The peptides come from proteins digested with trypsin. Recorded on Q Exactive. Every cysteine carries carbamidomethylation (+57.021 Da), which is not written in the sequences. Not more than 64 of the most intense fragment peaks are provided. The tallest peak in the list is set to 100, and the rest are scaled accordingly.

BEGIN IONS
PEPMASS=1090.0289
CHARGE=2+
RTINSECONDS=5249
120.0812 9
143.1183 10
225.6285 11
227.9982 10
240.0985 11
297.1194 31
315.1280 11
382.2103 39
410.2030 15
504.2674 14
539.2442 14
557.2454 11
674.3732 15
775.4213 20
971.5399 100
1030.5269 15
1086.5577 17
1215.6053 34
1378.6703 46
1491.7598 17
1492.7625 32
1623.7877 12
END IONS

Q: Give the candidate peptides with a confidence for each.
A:
#1 EQGIEMLYEDPVTGIDIEK (very strong)

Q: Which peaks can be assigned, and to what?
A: y4 504.2674, y6 674.3732, y7 775.4213, y9 971.5399, y10 1086.5577, y11 1215.6053, y12 1378.6703, y13 1491.7598, b3 315.1280, b2-H2O 240.0985, b3-H2O 297.1194, b4-H2O 410.2030, b5-H2O 539.2442

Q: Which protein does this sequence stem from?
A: monodehydroascorbate reductase (NADH) (MDHAR, A0A3Q7HU15), residues 141 to 159; number of other genes with the same peptide: 2.